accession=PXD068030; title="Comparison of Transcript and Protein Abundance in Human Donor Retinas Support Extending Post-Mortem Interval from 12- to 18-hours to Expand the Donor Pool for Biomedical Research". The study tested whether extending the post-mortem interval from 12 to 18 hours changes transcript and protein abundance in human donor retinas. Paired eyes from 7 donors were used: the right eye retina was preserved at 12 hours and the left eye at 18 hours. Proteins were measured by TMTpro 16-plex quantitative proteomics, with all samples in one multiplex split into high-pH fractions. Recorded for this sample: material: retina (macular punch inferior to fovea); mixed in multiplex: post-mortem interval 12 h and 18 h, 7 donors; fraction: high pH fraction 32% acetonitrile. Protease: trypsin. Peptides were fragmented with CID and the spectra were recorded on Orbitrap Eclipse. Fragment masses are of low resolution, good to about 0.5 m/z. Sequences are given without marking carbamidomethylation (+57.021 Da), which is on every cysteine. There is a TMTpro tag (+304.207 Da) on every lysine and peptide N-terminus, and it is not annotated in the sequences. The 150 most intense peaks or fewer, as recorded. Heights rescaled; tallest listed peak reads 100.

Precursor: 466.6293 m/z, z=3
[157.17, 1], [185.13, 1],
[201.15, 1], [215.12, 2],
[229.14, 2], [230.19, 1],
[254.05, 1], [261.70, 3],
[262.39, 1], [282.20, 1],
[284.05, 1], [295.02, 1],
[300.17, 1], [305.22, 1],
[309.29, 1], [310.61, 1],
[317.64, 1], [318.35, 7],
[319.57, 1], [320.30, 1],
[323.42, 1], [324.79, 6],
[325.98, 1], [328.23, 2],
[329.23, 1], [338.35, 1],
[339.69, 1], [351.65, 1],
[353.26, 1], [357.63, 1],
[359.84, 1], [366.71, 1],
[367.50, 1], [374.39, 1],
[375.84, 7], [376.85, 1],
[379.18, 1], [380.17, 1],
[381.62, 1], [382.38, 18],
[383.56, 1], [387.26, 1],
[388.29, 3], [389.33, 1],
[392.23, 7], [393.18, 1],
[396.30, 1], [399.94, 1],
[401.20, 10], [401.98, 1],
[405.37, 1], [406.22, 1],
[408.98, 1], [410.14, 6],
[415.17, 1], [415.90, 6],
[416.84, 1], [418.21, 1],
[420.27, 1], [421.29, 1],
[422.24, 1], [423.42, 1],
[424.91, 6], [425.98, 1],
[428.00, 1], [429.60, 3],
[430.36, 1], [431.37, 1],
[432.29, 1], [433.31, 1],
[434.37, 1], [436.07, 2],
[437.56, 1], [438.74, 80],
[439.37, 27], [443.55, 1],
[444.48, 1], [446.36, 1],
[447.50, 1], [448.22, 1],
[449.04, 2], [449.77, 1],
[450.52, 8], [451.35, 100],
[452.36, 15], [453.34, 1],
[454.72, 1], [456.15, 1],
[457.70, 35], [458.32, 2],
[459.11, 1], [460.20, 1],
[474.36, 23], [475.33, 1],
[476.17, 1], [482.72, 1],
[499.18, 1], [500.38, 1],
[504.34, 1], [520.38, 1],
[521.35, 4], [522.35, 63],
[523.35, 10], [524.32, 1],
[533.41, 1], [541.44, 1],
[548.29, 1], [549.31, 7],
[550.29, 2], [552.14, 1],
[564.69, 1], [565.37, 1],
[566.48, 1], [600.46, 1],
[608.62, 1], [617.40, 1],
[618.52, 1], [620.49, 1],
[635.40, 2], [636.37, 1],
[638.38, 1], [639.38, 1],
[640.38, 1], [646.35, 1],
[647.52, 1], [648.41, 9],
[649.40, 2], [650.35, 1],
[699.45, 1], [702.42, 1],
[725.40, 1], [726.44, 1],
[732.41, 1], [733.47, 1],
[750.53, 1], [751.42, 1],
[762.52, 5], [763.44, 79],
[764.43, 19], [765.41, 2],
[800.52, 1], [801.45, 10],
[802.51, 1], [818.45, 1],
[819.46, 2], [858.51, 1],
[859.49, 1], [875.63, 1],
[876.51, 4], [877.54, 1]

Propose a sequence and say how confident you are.
MLVDLAK
Chance of being right: 99%

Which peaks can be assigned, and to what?
y2++ 261.70, y3++ 318.35, y4++ 375.84, b4++ 382.38, b5++ 438.74, y1+ 451.35, y1+ M+1 452.36, b6++ 474.36, a2+ 521.35, y2+ 522.35, y2+ M+1 523.35, b2+ 549.31, b2+ M+1 550.29, b3+ 648.41, b3+ M+1 649.40, b4+ 763.44, b4+ M+1 764.43, b5+ 876.51, b5+ M+1 877.54

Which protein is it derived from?
Glucose-6-phosphate isomerase (GPI, P06744), residues 67 to 73.